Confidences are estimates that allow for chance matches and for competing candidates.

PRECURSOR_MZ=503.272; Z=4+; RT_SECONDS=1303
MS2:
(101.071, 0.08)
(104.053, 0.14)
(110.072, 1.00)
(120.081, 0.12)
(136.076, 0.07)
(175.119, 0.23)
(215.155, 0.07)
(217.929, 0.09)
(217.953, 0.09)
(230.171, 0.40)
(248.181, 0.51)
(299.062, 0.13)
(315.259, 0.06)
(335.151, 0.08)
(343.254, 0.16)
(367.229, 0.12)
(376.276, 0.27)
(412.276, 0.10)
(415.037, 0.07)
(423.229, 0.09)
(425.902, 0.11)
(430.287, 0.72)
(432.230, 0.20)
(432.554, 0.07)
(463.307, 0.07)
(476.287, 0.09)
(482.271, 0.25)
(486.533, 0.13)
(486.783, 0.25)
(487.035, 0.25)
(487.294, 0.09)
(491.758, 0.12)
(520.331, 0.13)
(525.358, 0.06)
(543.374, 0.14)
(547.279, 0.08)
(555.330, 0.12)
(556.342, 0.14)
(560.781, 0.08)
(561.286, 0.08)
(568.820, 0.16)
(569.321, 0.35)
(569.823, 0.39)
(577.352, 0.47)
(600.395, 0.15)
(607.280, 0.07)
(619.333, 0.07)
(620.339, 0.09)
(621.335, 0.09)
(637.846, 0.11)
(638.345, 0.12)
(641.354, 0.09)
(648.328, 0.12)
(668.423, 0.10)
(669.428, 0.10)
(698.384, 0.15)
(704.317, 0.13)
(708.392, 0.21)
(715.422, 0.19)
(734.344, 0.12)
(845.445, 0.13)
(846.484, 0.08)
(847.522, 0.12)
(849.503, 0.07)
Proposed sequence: [TMT6plex]-LSIGDGQQHHMGGSK[TMT6plex]
Chance of being right: 0.99
Modifications: a TMT 6/10/11-plex tag on the N-terminus and a TMT 6/10/11-plex tag on K15
Elemental formula: C79[13C]8H142N24[15N]2O26S
Calculated monoisotopic mass: 2009.0518 Da
From protein: Fibrinogen gamma chain (Fgg, P02680)
Residues: 418-432
Organism: Rattus norvegicus
Precursor neutral mass: 2009.059 Da
Order taken from the database: G6-Q8
Ions assigned: y1 (376.276) | y2 (463.307) | y3 (520.331) | y4 (577.352) | y5 (708.392) | y6 (845.445) | y6^2+ (423.229) | y7^2+ (491.758) | y10^2+ (648.328) | y10^3+ (432.554) | y12^2+ (734.344) | b1 (343.254) | b2 (430.287) | b3 (543.374) | b4 (600.395) | b5 (715.422) | y8-17^2+ (547.279) | b2-18 (412.276) | b3-18 (525.358) | a1 (315.259) | imm. Q (101.071) | imm. M (104.053) | imm. H (110.072) | intact tag (230.171)

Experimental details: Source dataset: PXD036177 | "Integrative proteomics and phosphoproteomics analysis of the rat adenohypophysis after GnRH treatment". Taxon: Rattus norvegicus. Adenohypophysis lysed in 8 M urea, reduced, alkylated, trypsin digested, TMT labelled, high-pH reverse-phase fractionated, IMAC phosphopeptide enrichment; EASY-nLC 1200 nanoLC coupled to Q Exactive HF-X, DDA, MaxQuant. Recorded for this sample: material: adenohypophysis; multiplexed conditions: negative control and GnRH (gonadorelin) treated. The digesting enzyme was trypsin. Method used for fragmentation: HCD.